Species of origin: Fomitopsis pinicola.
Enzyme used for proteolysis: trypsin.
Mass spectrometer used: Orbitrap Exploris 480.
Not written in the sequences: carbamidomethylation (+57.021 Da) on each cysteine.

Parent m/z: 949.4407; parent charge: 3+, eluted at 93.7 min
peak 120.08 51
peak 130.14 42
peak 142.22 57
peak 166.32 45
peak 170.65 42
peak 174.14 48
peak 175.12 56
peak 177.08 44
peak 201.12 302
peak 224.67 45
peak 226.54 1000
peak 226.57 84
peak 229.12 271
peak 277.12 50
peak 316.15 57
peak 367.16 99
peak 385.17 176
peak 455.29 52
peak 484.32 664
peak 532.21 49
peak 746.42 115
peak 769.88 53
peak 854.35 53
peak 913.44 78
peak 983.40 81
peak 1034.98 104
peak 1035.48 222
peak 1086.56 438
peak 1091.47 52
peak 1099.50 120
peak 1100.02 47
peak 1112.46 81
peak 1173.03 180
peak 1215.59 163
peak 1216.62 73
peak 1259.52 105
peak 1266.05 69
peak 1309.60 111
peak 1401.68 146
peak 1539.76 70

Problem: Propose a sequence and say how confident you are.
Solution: VESSVFEGWGTEHWEPQDFDPVLR - 0.99

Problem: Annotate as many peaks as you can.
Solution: 484.32 = y4 | 1086.56 = y9 | 201.12 = a2 | 229.12 = b2 | 1035.48 = y17^2+ isotope | 1173.03 = y19^2+ | 385.17 = b4-H2O | 1215.59 = y10 | 1401.68 = y11 | 1099.50 = y18^2+ | 746.42 = y6 | 1309.60 = y22^2+ | 1034.98 = y17^2+ | 913.44 = y15^2+ | 316.15 = b3 | 175.12 = y1 | 769.88 = y12^2+ | 120.08 = imm(F) | 277.12 = int. FE